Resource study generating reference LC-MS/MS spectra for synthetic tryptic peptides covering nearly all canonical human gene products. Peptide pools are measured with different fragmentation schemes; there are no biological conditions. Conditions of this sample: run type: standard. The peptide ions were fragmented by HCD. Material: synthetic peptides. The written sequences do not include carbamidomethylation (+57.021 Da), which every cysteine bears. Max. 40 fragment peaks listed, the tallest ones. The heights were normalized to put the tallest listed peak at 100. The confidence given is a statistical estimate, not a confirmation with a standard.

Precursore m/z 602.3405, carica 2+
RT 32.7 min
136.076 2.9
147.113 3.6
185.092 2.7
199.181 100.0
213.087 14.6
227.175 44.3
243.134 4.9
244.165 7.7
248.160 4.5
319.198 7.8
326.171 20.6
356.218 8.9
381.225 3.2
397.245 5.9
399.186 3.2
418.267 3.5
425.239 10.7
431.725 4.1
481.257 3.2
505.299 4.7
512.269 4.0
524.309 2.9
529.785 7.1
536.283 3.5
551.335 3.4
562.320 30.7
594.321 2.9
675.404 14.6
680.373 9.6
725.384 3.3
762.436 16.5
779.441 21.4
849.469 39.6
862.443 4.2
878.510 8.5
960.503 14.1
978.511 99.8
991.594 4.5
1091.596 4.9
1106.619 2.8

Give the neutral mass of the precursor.
Multiplying (m/z − 1.00728) by 2 gives a neutral mass of 1202.666 Da.

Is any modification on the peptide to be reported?
No, there is none to report.

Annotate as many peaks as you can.
147.113 [y1], 185.092 [a2], 213.087 [b2], 244.165 [y2], 326.171 [b3], 381.225 [y3], 397.245 [a4], 425.239 [b4], 524.309 [b5], 551.335 [y5], 680.373 [y6], 779.441 [y7], 878.510 [y8], 991.594 [y9], 1106.619 [y10]

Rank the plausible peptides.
{"PDLVVEVAHPK": "99%"}

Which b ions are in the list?
b2, b3, b4 and b5.

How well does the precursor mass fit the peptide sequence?
The calculated value is m/z 602.3402, and the resulting error is +0.4 ppm.

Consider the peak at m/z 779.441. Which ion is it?
Peak at m/z 779.441, assigned y7: the last 7 residues (VEVAHPK), charge 1+.